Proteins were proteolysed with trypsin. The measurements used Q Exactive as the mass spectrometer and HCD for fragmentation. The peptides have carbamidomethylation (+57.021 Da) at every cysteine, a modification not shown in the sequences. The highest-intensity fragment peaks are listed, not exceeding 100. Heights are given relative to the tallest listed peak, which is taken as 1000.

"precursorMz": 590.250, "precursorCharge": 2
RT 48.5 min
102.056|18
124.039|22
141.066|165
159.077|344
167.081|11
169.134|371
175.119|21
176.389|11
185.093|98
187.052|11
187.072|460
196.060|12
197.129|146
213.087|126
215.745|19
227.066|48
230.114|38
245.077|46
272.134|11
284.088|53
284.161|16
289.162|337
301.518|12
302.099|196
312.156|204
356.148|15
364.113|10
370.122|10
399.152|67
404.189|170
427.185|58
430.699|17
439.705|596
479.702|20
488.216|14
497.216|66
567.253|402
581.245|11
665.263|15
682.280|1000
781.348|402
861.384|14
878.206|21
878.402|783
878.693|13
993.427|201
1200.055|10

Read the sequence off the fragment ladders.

Precursor m/z 590.250 at 2+ works out to 1178.485 Da neutral mass.

y ladder (C-terminus first), start = water + proton (19.018):
y1 175.119: +156.101 = R
y ion 289.162: +114.043 = maybe N, or G + G
y ion 404.189: +115.027 = D
y ion 567.253: +163.064 = Y
y ion 682.280: +115.027 = D
y ion 781.348: +99.068 = V
y ion 878.402: +97.054 = P
y ion 993.427: +115.025 = D
Whole peptide (MH+) minus the last y ion: 186.07 = a gap (could be W, or A + D, or E + G, in either order)

b series, read from the N-terminus, starting from a proton (1.007):
b ion 187.072: +186.065 = a gap (could be W, or A + D, or E + G, in either order)
b ion 302.099: +115.027 = D
b ion 399.152: +97.053 = P

The steps fix [gap 186.065]DPVDYD[gap 114.043]R, where a mass stands for residues that they leave open.

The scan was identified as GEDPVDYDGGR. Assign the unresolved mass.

The gap of 186.065 is GE, calculated 186.064.
The gap of 114.043 is GG, calculated 114.043.
The whole peptide comes to 1178.484 Da, against 1178.485 measured.

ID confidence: very strong
Matched peaks: 682.280: y6 | 878.402: y8 | 439.705: y8(2+) | 187.072: b2 | 567.253: y5 | 781.348: y7 | 169.134: internal-PV-28 | 159.077: a2 | 289.162: y3 | 312.156: internal-DPV | 993.427: y9 | 302.099: b3 | 404.189: y4 | 197.129: internal-PV | 213.087: internal-DP | 185.093: internal-DP-28 | 399.152: b4 | 497.216: y9(2+) | 427.185: internal-DPVD | 284.088: b3-18 | 227.066: internal-ED-18 | 245.077: internal-ED | 175.119: y1 | 102.056: immonium E | 430.699: y8-18(2+) | 488.216: y9-18(2+) | 581.245: precursor-18(2+) | 272.134: y3-17